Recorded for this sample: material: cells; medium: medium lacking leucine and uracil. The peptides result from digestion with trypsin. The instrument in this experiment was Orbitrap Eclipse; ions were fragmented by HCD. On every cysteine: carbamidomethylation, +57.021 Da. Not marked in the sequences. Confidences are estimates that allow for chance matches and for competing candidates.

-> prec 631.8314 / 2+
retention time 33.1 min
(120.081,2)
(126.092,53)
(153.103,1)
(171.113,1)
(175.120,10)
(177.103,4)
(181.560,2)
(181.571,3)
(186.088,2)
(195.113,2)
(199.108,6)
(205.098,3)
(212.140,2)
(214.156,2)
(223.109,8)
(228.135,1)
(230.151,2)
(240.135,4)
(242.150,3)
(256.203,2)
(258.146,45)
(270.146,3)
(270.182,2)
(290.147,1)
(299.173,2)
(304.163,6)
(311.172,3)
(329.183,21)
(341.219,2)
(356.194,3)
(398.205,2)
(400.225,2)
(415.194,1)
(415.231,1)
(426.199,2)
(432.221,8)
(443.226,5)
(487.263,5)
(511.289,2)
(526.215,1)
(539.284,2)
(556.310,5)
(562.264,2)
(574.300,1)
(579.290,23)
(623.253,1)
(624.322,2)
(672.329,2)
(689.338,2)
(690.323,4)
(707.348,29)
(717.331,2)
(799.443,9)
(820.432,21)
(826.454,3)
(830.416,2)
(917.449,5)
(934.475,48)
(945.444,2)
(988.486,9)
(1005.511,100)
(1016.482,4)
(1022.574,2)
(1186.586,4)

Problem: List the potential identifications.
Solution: SK[+42.0106]ANLQFQER, 0.98

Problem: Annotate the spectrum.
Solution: immonium F 120.08; immonium K(ac)-NH3 126.09; y1 175.12; internal AN 186.09; internal K[+42.0106]A-CO 214.16; internal NL 228.14; a2 230.15; b2-H2O 240.14; internal K[+42.0106]A 242.15; b2 258.15; b5-NH3 2+ 270.15; internal ANL 299.17; y2 304.16; b3-H2O 311.17; b3 329.18; internal K[+42.0106]AN 356.19; y3-NH3 415.19; a4 415.23; b4-NH3 426.20; y3 432.22; b4 443.23; b5-NH3 539.28; b5 556.31; y4-NH3 562.26; y4 579.29; y5-H2O 689.34; y5-NH3 690.32; y5 707.35; y6 820.43; y7-NH3 917.45; y7 934.48; y8-NH3 988.49; y8 1005.51